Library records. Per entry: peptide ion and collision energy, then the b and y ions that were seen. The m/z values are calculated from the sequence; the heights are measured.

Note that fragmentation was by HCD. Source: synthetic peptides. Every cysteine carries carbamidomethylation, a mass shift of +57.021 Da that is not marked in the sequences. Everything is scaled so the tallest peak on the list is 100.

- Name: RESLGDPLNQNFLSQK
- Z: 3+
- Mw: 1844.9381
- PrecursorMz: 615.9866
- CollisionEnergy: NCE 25
147.113[6] "y1", 275.171[5] "y2", 329.661[5] "b6(2+)", 362.203[29] "y3", 378.188[64] "b7(2+)", 432.732[4] "y7(2+)", 434.730[7] "b8(2+)", 475.287[12] "y4"
486.267[5] "b4", 489.754[16] "y8(2+)", 491.751[6] "b9(2+)", 543.289[5] "b5", 555.781[11] "b10(2+)", 594.822[20] "y10(2+)", 612.802[8] "b11(2+)", 622.356[14] "y5"
658.315[100] "b6", 686.336[13] "b12(2+)", 736.399[27] "y6", 737.388[11] "y13(2+)", 742.878[4] "b13(2+)", 755.368[29] "b7", 786.394[1] "b14(2+)", 850.424[1] "b15(2+)"
864.457[22] "y7", 868.452[33] "b8", 978.500[56] "y8", 982.495[8] "b9", 1091.584[1] "y9"

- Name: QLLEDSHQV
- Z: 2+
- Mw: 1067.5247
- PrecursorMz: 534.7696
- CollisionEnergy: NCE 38
118.086[13] "y1", 242.150[48] "b2", 246.145[39] "y2", 355.234[24] "b3", 383.204[76] "y3", 470.236[70] "y4", 476.230[13] "b8(2+)", 585.263[76] "y5"
714.305[100] "y6", 823.394[11] "b7", 827.389[67] "y7", 940.473[9] "y8"

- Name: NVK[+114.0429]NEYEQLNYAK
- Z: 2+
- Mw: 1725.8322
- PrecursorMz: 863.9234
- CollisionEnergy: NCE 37
147.113[64] "y1", 214.119[29] "b2", 218.150[77] "y2", 381.213[66] "y3", 456.257[71] "b3", 495.256[100] "y4", 608.340[65] "y5", 736.399[37] "y6"
757.368[38] "y11(2+)", 865.441[60] "y7", 1028.505[65] "y8", 1157.547[33] "y9", 1271.590[52] "y10"

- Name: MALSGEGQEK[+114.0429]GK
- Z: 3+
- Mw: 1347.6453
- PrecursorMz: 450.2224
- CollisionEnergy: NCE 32
147.113[56] "y1", 203.085[86] "b2", 204.134[65] "y2", 316.169[19] "b3", 403.201[8] "b4", 446.272[100] "y3", 460.222[26] "b5", 473.733[9] "y8(2+)"
517.249[25] "y9(2+)", 573.791[11] "y10(2+)", 575.315[100] "y4", 589.265[8] "b6", 703.373[30] "y5", 760.395[93] "y6", 889.437[23] "y7", 946.459[53] "y8"
1033.491[75] "y9"

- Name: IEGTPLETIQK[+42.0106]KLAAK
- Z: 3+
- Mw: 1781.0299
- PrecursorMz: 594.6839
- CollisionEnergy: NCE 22
243.134[30] "b2", 300.155[2] "b3", 401.203[7] "b4", 521.835[1] "y9(2+)", 691.424[38] "y12(2+)", 741.948[3] "y13(2+)", 770.459[100] "y14(2+)", 834.980[32] "y15(2+)"

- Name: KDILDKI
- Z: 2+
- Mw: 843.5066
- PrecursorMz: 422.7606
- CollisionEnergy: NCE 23
132.102[74] "y1", 244.129[54] "b2", 260.197[54] "y2", 357.213[56] "b3", 375.224[32] "y3", 470.297[40] "b4", 488.308[34] "y4", 585.324[74] "b5"
601.392[40] "y5", 713.419[66] "b6", 716.419[100] "y6"

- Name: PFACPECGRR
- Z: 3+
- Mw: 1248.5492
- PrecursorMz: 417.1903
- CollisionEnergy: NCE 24
175.119[3] "y1", 245.128[8] "b2", 274.640[4] "y4(2+)", 316.166[3] "b3", 387.687[10] "y6(2+)", 467.703[11] "y7(2+)", 476.196[2] "b4", 503.221[92] "y8(2+)"
576.755[100] "y9(2+)", 774.368[2] "y6"

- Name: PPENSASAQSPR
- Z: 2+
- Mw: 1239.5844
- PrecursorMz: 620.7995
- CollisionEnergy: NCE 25
195.113[3] "b2", 272.172[4] "y2", 324.155[6] "b3", 359.204[5] "y3", 438.198[5] "b4", 487.262[1] "y4", 523.747[1] "y10(2+)", 525.230[4] "b5"
558.299[4] "y5", 572.273[100] "y11(2+)", 596.267[2] "b6", 645.331[11] "y6", 683.299[1] "b7", 716.369[8] "y7", 803.401[6] "y8", 882.395[3] "b9"
917.444[9] "y9", 969.427[4] "b10", 1046.486[8] "y10", 1143.539[10] "y11"

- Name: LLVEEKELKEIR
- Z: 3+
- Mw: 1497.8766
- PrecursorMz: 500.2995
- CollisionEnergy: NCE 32
175.119[4] "y1", 227.175[22] "b2", 288.203[21] "y2", 329.716[3] "y5(2+)", 417.246[8] "y3", 458.285[12] "y7(2+)", 522.806[21] "y8(2+)", 545.341[9] "y4"
587.327[32] "y9(2+)", 636.862[100] "y10(2+)", 658.425[12] "y5", 693.404[28] "y11(2+)", 787.467[16] "y6", 841.467[1] "b7", 915.562[6] "y7", 1044.605[6] "y8"
1173.647[3] "y9"